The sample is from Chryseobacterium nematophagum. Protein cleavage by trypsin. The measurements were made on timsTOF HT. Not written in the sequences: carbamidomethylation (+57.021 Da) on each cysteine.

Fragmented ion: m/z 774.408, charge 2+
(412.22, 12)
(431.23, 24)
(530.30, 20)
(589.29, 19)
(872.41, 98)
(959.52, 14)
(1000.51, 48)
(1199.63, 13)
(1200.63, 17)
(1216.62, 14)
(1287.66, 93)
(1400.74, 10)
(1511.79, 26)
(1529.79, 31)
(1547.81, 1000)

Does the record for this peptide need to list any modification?
No modification to report.

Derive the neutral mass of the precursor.
In daltons, 1546.801, from (m/z − 1.00728) × 2.

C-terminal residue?
Lysine [K].

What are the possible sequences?
FISTVKPADQEANK
Probability correct: 99%
Other possibilities: -

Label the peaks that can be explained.
589.29 y5, 872.41 y8 +PAD, 1000.51 y9 +K, 1200.63 y11 +TV, 1400.74 y13 +IS, 959.52 b9, 1216.62 b11 +QE, 1287.66 b12 +A, 431.23 b4-H2O, 530.30 b5-H2O, 1547.81 p

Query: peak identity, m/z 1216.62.
The peak at m/z 1216.62 belongs to b11, i.e. the first 11 residues (FISTVKPADQE), charge 1+.